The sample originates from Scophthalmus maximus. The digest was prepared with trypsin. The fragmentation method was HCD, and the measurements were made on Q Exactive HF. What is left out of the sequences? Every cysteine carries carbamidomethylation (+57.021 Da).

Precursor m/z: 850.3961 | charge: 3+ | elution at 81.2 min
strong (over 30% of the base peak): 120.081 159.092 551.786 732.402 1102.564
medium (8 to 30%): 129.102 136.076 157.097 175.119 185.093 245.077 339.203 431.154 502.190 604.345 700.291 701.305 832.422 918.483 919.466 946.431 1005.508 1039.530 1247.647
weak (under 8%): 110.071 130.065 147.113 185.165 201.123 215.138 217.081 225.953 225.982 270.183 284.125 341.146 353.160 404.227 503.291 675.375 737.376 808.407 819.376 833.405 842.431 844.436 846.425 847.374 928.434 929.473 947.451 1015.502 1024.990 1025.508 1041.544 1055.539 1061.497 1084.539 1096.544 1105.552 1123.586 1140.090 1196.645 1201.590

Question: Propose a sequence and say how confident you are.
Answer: DEWAPDFGPADFVPSWGATVTGAR (near certain, 99%)

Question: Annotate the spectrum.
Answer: y11 1102.564, imm(W) 159.092, imm(F) 120.081, y11^2 551.786, y8 732.402, b3 431.154, y9 918.483, y10 1005.508, b4 502.190, b2 245.077, internal PS 185.093, y1 175.119, internal PS-CO 157.097, y6 604.345, y7 675.375, y5 503.291, internal TV 201.123, y11-H2O 1084.539, internal APD 284.125, y4 404.227, internal GPAD 341.146, a2 217.081, y20-H2O^2 1015.502

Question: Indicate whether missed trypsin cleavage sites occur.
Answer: There are none.

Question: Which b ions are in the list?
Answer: b2, b3 and b4.